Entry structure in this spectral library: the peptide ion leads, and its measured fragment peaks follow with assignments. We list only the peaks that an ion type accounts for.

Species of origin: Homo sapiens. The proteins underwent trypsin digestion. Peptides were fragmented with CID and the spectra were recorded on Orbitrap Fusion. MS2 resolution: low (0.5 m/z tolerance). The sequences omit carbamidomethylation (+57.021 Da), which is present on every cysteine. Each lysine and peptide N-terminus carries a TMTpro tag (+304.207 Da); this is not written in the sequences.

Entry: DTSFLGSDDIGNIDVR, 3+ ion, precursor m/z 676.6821
274.16	406 = y2
389.21	306 = y3
434.84	110 = b5(2+)
463.37	186 = b6(2+)
502.28	130 = y4
506.97	195 = b7(2+)
552.45	70 = y10(2+)
571.98	161 = y11-18(2+)
580.68	82 = y11(2+)
612.94	174 = b9-18(2+)
616.33	198 = y5
622.00	197 = b9(2+)
637.41	70 = y12(2+)
655.37	82 = y6-18
697.87	80 = b11-18(2+)
706.80	116 = b11(2+)
755.43	340 = b4
756.38	101 = b4 13C
764.04	67 = b12(2+)
786.48	118 = y7
811.67	80 = b13-18(2+)
820.63	1000 = b13(2+)
868.53	412 = b5
869.58	247 = b5 13C
878.11	163 = b14(2+)
901.48	109 = y8
918.73	85 = b15-18(2+)
925.56	71 = b6
927.67	227 = b15(2+)
1242.62	135 = b9
1243.60	80 = b9 13C
How sure: 99%

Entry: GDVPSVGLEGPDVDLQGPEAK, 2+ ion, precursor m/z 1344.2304
451.31	147 = y1
477.30	572 = b2
522.36	158 = y2
576.36	521 = b3
748.51	257 = y4
805.51	736 = y5
841.50	198 = b6-18
859.48	392 = b6
916.54	353 = b7
933.57	158 = y6
1029.70	360 = b8
1046.71	889 = y7
1047.71	162 = y7 13C
1056.77	247 = y18(2+)
1158.69	971 = b9
1159.68	212 = b9 13C
1161.71	488 = y8
1215.69	255 = b10
1260.84	617 = y9
1427.79	554 = b12
1472.81	312 = y11
1526.83	303 = b13
1529.85	1000 = y12
1530.89	313 = y12 13C
1640.85	178 = y13-18
1641.89	773 = b14
1642.93	295 = b14 13C
1658.89	252 = y13
1754.92	240 = b15
1829.01	736 = y15
1830.02	231 = y15 13C
1883.01	531 = b16
1884.00	199 = b16 13C
1939.99	182 = b17
How sure: 99%

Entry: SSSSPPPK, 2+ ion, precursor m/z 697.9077
392.24	77 = b1
548.39	180 = y2 or b3-18
566.31	148 = b3
635.34	135 = b4-18
645.48	282 = y3
646.35	72 = y3 13C
653.36	821 = b4
654.39	282 = b4 13C
689.27	445 = prec-18(2+)
742.56	1000 = y4
743.53	521 = y4 13C
829.62	97 = y5
1003.77	107 = y7
1004.70	64 = y7 13C
How sure: 99%

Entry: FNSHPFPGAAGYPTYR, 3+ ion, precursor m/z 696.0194
395.80	450 = b4(2+)
444.38	124 = b5(2+)
526.84	427 = y10(2+)
630.37	116 = b9(2+)
648.76	227 = y12(2+)
653.32	162 = b3
756.52	108 = y6
762.31	172 = a4
790.43	492 = b4
791.45	151 = b4 13C
955.62	123 = y9
1052.49	1000 = y10
1053.55	533 = y10 13C
1296.69	113 = y12
How sure: 99%

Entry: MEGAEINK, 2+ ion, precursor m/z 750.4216
436.23	335 = b1
451.32	452 = y1
565.32	757 = b2 or y2
678.52	618 = y3
693.30	313 = b4
807.47	445 = y4
822.49	456 = b5
935.51	1000 = b6 or y6
1064.67	412 = y7
How sure: 99%